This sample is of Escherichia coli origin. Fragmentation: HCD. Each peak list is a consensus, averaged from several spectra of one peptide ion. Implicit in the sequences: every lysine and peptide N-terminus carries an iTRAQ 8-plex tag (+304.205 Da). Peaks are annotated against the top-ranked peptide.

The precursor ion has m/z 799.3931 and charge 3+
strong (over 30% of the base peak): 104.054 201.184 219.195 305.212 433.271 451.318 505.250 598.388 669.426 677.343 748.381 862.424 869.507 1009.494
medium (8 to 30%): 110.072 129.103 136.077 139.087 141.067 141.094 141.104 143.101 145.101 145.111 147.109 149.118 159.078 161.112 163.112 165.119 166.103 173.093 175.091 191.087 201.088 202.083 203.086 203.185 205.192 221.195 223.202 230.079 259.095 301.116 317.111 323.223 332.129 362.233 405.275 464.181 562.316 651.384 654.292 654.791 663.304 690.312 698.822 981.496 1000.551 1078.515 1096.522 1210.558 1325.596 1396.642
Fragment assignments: 104.054 is M immonium; 173.093 is internal AE-CO; 175.091 is internal AM-CO; 201.088 is internal AE; 202.083 is internal SN; 203.086 is internal AM; 230.079 is internal NN[+0.9840]; 301.116 is internal DAN; 305.212 is cleaved tag; 317.111 is internal SNN[+0.9840]; 332.129 is internal MAE; 405.275 is a1; 433.271 is b1; 451.318 is y1; 464.181 is internal FSNN[+0.9840]; 562.316 is b2; 598.388 is y2; 669.426 is y3; 677.343 is b3; 748.381 is b4; 862.424 is b5; 869.507 is y5; 981.496 is a6; 1000.551 is y6; 1009.494 is b6; 1078.515 is b7-H2O; 1096.522 is b7; 1210.558 is b8; 1325.596 is b9; 1396.642 is b10
ID: QEDANFSNN[+0.9840]AMAEAFK (confidence 80%) or QEDANFSN[+0.9840]NAMAEAFK (confidence 15%)
The fragments leave the site open.
Species: Escherichia coli